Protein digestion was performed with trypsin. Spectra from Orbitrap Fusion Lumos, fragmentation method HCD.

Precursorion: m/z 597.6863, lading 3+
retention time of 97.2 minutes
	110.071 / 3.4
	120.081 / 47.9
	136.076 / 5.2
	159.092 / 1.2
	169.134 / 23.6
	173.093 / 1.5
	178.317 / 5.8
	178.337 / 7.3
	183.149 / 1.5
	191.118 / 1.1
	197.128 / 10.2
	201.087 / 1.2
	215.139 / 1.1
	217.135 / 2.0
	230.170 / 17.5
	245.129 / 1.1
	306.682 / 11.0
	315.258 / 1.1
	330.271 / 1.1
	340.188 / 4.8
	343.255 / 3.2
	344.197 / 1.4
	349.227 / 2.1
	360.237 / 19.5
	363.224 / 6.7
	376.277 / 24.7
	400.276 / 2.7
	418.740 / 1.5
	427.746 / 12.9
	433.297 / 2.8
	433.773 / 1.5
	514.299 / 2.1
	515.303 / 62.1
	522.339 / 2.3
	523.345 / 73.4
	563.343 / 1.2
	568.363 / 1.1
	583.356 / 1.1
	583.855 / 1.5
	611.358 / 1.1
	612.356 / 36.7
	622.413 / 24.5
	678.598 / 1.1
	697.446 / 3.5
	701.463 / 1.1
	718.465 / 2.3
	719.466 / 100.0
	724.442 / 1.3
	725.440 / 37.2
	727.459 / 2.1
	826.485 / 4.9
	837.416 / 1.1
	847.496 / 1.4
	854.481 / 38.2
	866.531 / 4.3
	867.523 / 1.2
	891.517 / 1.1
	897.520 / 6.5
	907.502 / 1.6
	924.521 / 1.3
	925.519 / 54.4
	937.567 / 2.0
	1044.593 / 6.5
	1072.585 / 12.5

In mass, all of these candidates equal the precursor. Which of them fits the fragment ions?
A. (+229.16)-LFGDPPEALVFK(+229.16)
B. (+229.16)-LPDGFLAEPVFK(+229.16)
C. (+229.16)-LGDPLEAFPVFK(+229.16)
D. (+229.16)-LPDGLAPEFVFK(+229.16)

C - (+229.16)-LGDPLEAFPVFK(+229.16).

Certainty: 0.99
Peak labels: F immonium = 120.081, PV-CO internal = 169.134, EA-CO internal = 173.093, PV internal = 197.128, EA internal = 201.087, FP-CO internal = 217.135, tag ion = 230.170, FP internal = 245.129, a1 = 315.258, PLE internal = 340.188, b1 = 343.255, FPV internal = 344.197, y4++ = 360.237, y1 = 376.277, b2 = 400.276, y5++ = 433.773, b3 = 515.303, y2 = 523.345, b4 = 612.356, y3 = 622.413, a5 = 697.446, y4 = 719.466, b5 = 725.440, a6 = 826.485, b6 = 854.481, y5 = 866.531, a7 = 897.520, b7-H2O = 907.502, b7 = 925.519, y6 = 937.567, a8 = 1044.593, b8 = 1072.585